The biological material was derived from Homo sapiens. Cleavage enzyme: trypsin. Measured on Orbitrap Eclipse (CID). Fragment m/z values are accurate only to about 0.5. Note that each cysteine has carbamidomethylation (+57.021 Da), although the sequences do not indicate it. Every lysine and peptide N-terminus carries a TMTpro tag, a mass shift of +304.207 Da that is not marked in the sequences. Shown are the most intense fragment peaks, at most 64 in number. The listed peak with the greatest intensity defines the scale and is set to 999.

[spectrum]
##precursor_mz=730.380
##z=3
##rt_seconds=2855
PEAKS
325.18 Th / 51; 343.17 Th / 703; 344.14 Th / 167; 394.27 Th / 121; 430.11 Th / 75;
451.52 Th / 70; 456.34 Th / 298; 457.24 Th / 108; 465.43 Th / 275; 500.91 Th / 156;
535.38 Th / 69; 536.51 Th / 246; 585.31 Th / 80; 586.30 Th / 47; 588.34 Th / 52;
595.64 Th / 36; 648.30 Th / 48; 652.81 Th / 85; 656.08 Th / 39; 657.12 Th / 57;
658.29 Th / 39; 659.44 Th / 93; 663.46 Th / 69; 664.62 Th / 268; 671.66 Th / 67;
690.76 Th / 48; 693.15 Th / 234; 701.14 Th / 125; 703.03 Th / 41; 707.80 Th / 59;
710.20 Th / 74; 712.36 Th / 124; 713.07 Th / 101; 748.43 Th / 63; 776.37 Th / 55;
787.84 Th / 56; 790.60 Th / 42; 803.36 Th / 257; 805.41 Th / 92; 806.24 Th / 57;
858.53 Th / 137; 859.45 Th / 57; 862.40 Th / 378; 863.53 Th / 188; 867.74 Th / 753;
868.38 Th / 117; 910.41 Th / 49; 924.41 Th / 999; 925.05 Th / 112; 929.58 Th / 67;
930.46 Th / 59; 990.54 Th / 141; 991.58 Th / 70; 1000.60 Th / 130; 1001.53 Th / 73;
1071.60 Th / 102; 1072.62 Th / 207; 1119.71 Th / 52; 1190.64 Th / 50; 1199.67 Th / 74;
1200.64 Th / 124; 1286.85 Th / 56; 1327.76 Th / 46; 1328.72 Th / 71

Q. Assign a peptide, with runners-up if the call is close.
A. GPEAAGAAAAQQGGYEIPAR, probability 99%

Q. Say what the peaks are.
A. 325.18 is y3-H2O | 343.17 is y3 | 394.27 is b6++ or y7-H2O++ | 456.34 is y4 | 457.24 is y4 13C | 465.43 is b8++ | 500.91 is b9++ | 536.51 is b10++ | 585.31 is y5 | 588.34 is b3 | 659.44 is b4 | 664.62 is b12++ | 693.15 is b13++ or y14-H2O++ | 712.36 is b14-H2O++ or b5-H2O | 748.43 is y6 | 803.36 is b15++ | 805.41 is y7 | 806.24 is y7 13C | 858.53 is b7 | 859.45 is b7 13C | 862.40 is y8 | 863.53 is y8 13C | 867.74 is b16++ | 924.41 is b17++ | 929.58 is b8 | 990.54 is y9 | 991.58 is y9 13C | 1000.60 is b9 | 1001.53 is b9 13C | 1071.60 is b10 | 1199.67 is b11 | 1327.76 is b12

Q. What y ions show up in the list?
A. y3, y4, y5, y6, y7, y8 and y9.

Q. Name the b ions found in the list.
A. b3, b4, b7, b8, b9, b10, b11, b12, b15, b16 and b17.

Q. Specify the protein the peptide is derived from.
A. Kinesin light chain 3 (KLC3, Q6P597), residues 187 to 206.

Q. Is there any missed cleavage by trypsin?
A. No, none.